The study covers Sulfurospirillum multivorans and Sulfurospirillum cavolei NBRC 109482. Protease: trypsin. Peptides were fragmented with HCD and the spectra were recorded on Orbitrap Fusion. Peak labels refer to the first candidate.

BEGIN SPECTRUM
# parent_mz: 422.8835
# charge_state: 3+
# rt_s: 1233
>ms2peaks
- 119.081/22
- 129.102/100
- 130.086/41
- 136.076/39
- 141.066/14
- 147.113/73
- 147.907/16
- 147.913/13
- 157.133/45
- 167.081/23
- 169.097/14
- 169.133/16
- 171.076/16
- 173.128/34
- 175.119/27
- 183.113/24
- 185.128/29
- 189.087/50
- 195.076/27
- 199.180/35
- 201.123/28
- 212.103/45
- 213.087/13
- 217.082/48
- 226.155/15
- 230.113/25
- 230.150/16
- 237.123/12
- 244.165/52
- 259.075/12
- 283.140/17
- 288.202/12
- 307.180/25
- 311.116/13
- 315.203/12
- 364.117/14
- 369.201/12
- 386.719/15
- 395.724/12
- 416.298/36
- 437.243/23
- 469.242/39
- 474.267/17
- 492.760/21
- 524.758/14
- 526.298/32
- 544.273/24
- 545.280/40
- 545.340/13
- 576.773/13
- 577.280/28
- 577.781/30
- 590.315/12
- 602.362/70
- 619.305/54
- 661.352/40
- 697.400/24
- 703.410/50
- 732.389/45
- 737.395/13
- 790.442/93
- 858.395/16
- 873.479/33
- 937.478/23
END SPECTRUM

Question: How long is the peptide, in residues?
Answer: Number of residues: 11.

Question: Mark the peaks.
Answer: 147.113 [y1 +K], 416.298 [y3 +LR], 545.340 [y4 +E], 602.362 [y5 +G], 703.410 [y6 +T], 790.442 [y7 +S], 395.724 [y7++], 937.478 [y8 +M(+15.99)], 469.242 [y8++], 577.280 [y10++ +SE], 201.123 [b2 +IS], 129.102 [y1-H2O], 130.086 [y1-NH3], 386.719 [y7-H2O++], 873.479 [y8-CH4SO], 437.243 [y8-CH4SO++], 524.758 [y9-H2O++], 545.280 [y10-CH4SO++], 183.113 [b2-H2O], 173.128 [a2], 364.117 [internal SEM(+15.99)], 577.781 [y10++ 13C]

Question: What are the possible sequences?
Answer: ISEM(+15.99)STGELRK (99%)